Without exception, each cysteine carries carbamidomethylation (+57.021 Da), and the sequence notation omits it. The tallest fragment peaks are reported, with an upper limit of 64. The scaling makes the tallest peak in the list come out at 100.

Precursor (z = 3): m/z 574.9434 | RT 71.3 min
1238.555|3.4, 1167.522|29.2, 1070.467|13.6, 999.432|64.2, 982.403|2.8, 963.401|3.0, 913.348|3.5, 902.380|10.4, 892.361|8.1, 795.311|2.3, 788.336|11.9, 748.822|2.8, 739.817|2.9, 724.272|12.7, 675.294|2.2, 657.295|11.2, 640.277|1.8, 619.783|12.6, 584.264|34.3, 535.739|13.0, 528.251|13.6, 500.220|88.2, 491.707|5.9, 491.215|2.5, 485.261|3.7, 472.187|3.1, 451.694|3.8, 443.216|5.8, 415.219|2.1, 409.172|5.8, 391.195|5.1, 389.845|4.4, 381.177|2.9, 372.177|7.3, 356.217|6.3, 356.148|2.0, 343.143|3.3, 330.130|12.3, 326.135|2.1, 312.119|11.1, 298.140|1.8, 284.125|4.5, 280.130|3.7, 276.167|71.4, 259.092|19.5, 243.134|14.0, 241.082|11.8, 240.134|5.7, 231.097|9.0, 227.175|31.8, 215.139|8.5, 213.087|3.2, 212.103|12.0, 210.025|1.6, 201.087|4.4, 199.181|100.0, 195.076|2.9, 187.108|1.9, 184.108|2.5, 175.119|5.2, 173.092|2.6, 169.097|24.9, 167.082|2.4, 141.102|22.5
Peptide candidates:
* IIEEAPAPNMEHDTR (0.99)
Chemical formula: C72H115N21O26S | Monoisotopic mass: 1721.8043 Da | Share of listed intensity explained: 93% | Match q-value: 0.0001 | Order taken from the database: none
Fragment annotation: int(AP-CO) = 141.10, int(AP) = 169.10, int(EA-CO) = 173.09, y1 = 175.12, int(PN-CO) = 184.11, a2 = 199.18, int(EA) = 201.09, int(PN) = 212.10, int(IE-CO) = 215.14, b2 = 227.18, int(EE-CO) = 231.10, int(APA) = 240.13, int(EE-H2O) = 241.08, int(IE) = 243.13, int(EE) = 259.09, y2 = 276.17, int(EAP-H2O) = 280.13, int(EAP) = 298.14, int(EEA-H2O) = 312.12, int(EEA) = 330.13, int(PNM) = 343.14, b3 = 356.22, int(IEE) = 372.18, y3 = 391.20, int(IEEA) = 443.22, y7++ = 451.69, int(PNME) = 472.19, b4 = 485.26, y8-H2O++ = 491.22, y8-NH3++ = 491.71, y8++ = 500.22, y4 = 528.25, y9++ = 535.74, y10++ = 584.26, y11++ = 619.78, int(PAPNME) = 640.28, y5 = 657.30, y12-H2O++ = 675.29, int(PNMEHD) = 724.27, y13-H2O++ = 739.82, y13++ = 748.82, y6 = 788.34, y7 = 902.38, y8-NH3 = 982.40, y8 = 999.43, y9 = 1070.47, y10 = 1167.52, y11 = 1238.56

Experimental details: Species sampled: Caenorhabditis elegans. Recorded for this sample: material: whole animals, neuronal proteins labelled by TurboID; genotype: pkc-1(nj3) loss of function; pan-neuronal TurboID; time: young adult; extract: streptavidin-enriched proteins, total peptides. Digestion was done with trypsin. Fragmentation was carried out by HCD, with Q Exactive HF as the instrument.